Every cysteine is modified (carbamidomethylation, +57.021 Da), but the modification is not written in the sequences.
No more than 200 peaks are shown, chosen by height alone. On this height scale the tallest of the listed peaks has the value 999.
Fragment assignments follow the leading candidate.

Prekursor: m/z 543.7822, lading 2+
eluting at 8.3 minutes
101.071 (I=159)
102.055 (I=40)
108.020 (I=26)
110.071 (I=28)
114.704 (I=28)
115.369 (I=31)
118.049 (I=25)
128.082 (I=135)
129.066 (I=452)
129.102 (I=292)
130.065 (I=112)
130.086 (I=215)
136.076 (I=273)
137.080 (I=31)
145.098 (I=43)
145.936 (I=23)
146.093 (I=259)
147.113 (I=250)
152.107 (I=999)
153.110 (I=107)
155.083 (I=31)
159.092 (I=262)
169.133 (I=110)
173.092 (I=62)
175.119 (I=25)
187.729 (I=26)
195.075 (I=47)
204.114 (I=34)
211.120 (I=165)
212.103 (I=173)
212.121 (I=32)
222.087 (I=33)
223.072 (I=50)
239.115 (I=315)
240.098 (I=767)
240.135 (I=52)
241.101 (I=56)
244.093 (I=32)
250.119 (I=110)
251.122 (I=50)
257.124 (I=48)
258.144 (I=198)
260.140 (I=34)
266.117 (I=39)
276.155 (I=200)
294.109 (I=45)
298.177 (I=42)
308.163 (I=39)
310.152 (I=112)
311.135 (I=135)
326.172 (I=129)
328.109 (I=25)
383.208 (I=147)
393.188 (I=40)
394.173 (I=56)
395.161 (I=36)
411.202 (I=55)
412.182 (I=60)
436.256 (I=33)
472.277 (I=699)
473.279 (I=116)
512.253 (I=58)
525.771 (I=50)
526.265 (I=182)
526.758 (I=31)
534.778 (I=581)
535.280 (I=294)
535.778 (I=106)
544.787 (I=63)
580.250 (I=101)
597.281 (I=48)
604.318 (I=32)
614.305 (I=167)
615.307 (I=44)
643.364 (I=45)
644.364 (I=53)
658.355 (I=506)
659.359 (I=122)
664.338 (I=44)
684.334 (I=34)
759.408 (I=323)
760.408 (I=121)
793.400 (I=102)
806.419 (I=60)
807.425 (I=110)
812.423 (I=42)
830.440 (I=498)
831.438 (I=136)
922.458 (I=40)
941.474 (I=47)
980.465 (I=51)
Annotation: 101.07 [a(1)]; 102.06 [imm(E)]; 129.10 [y(1)-H2O]; 130.09 [y(1)-NH3]; 145.10 [int AT-CO]; 147.11 [y(1)]; 155.08 [int AT-H2O]; 159.09 [imm(W)]; 173.09 [int AT]; 239.12 [b(2)-H2O]; 240.10 [b(2)-NH3]; 241.10 [b(2)-NH3 13C]; 257.12 [b(2)]; 258.14 [y(2)-H2O]; 276.16 [y(2)]; 298.18 [int K[+68.0262]E-CO]; 308.16 [int K[+68.0262]E-H2O]; 310.15 [b(3)-H2O]; 311.14 [b(3)-NH3]; 326.17 [int K[+68.0262]E]; 383.21 [int WK[+68.0262]]; 411.20 [b(4)-H2O]; 412.18 [b(4)-NH3]; 472.28 [y(3)]; 473.28 [y(3) 13C]; 512.25 [int WK[+68.0262]E]; 534.78 [prec-H2O²⁺]; 535.28 [prec-H2O²⁺ 13C]; 535.78 [prec-H2O²⁺ 13C2]; 597.28 [b(5)-H2O]; 658.36 [y(4)]; 659.36 [y(4) 13C]; 759.41 [y(5)]; 760.41 [y(5) 13C]; 793.40 [b(6)-H2O]; 812.42 [y(6)-H2O]; 830.44 [y(6)]; 831.44 [y(6) 13C]; 941.47 [y(7)-NH3]
Possible identities:
  QQATWK[+68.0262]EK (prob. 0.99)
Modified residues: crotonylation on K6; Molecular formula: C49H75N13O15; Theoretical neutral mass: 1085.5506 Da; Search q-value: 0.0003; Source protein: Trigger factor (tig, P0A851); Protein positions: 147-154; Species: Escherichia coli

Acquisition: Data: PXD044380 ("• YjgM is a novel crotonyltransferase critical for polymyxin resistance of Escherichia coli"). Sampled organism(s): Escherichia coli. The sample: material: whole-cell protein; genotype: wild type; extract: crotonyl-lysine peptide enrichment. Enzyme: trypsin. Measured on Q Exactive (HCD).